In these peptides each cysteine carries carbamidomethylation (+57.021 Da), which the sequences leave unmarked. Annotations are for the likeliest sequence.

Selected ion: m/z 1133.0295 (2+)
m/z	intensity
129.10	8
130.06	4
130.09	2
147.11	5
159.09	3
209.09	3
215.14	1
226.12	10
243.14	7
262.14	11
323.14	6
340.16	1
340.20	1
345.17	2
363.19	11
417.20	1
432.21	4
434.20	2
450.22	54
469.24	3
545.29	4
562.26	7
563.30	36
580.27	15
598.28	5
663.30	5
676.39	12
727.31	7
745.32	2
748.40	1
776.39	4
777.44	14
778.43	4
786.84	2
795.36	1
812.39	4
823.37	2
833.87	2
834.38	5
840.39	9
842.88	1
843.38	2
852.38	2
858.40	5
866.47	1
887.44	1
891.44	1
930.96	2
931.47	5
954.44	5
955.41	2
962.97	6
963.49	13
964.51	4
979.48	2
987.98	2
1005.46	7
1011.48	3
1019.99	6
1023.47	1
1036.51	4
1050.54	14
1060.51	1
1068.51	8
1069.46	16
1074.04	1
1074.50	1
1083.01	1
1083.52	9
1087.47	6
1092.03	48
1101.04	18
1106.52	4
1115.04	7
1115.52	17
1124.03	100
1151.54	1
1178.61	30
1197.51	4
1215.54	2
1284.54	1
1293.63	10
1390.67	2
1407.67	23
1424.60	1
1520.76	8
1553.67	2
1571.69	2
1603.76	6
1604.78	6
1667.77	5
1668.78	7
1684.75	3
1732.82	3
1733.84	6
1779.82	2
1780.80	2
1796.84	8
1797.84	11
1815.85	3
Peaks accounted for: 129.10 -> y1-H2O; 130.09 -> y1-NH3; 147.11 -> y1; 159.09 -> Imm-W; 209.09 -> b2-H2O; 215.14 -> int TI; 243.14 -> int NK; 262.14 -> y2; 323.14 -> b3-H2O; 340.20 -> int PNK; 345.17 -> y3-H2O; 363.19 -> y3; 417.20 -> int ISTD; 432.21 -> y4-H2O; 450.22 -> y4; 469.24 -> b4; 545.29 -> y5-H2O; 563.30 -> y5; 580.27 -> b5-H2O; 598.28 -> b5; 676.39 -> y6; 727.31 -> b6-H2O; 745.32 -> b6; 777.44 -> y7; 786.84 -> b14-NH3++; 840.39 -> b7-H2O; 842.88 -> b15-H2O++; 843.38 -> b15-NH3++; 858.40 -> b7; 930.96 -> y17-CH4SO++; 954.44 -> b8-H2O; 955.41 -> b8-NH3; 962.97 -> y17++; 1011.48 -> y18-NH3++; 1019.99 -> y18++; 1023.47 -> b9-CH4SO; 1036.51 -> y19-CH4SO++; 1050.54 -> y9; 1068.51 -> y19++; 1069.46 -> b9-H2O; 1087.47 -> b9; 1101.04 -> parent-CH4SO++; 1124.03 -> parent-H2O++; 1178.61 -> y11; 1197.51 -> b11-H2O; 1215.54 -> b11; 1284.54 -> b12-H2O; 1293.63 -> y12; 1407.67 -> y13; 1520.76 -> y14; 1571.69 -> b14-H2O; 1667.77 -> y15; 1668.78 -> y15 isotope; 1684.75 -> b15-H2O; 1732.82 -> y16-CH4SO; 1733.84 -> y16-CH4SO isotope; 1779.82 -> y16-NH3; 1796.84 -> y16; 1797.84 -> b16-H2O; 1815.85 -> b16
Top candidate: EPNKEM(+15.99)INDGASWTIISTDK (strong, 90%)
Modified residues: oxidation on M6
Chemical formula: C96H153N25O36S
Monoisotopic mass: 2264.0631 Da
Mass error: -8.2 ppm
Backbone bonds with an ion: 17 of 19
From protein: Recombining binding protein suppressor of hairless (RBPJ, Q06330)
Location: 316-335

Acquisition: The sample originates from Homo sapiens. Digestion protease: trypsin. Fragmentation: HCD.